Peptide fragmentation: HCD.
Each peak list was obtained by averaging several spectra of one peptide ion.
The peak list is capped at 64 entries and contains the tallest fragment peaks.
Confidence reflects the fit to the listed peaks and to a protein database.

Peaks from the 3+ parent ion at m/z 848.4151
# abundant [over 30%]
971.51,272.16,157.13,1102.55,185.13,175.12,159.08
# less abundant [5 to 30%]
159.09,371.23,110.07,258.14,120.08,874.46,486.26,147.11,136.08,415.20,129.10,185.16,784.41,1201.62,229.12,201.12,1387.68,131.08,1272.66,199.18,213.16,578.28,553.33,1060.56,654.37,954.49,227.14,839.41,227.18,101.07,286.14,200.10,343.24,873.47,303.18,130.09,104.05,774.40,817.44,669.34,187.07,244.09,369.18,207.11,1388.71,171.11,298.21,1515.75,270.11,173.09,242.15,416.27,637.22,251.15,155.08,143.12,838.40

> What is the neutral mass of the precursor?
Subtract 1.00728 from the m/z and multiply the result by 3: 2542.223 Da.

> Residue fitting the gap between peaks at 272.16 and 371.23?
Difference 99.07, in line with valine (V) (residue mass 99.07).

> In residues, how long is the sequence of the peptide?
The peptide has 23 residues.

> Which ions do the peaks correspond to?
immonium Q 101.07
immonium M 104.05
immonium H 110.07
a2 131.08
immonium Y 136.08
internal-AV-CO 143.12
internal-PG 155.08
internal-AL-CO 157.13
b2 159.08
internal-AV 171.11
internal-TA 173.09
y1 175.12
internal-AL 185.13
internal-LV-CO 185.16
internal-DA 187.07
internal-AQ 200.10
internal-VE-CO 201.12
internal-LV 213.16
internal-VE 229.12
internal-LQ 242.15
internal-QD 244.09
internal-HL 251.15
b3 272.16
internal-DAV 286.14
y2 303.18
a4 343.24
b4 371.23
internal-TAQN 415.20
y3 416.27
y8++ 486.26
y4 553.33
y5 654.37
internal-PGYTHL 669.34
y6 817.44
y7 874.46
y8-NH3 954.49
y8 971.51
y9 1102.55
y10 1201.62
y11 1272.66
y12 1387.68
y13 1515.75

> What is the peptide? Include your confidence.
SALVETAQNNQDAVMPGYTHLQR
Posterior probability: 0.99
Other candidates: n/a

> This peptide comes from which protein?
Argininosuccinate lyase (argH, P11447), residues 137 to 159.

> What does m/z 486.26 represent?
It is y8++ at m/z 486.26: the last 8 residues (PGYTHLQR), charge 2+.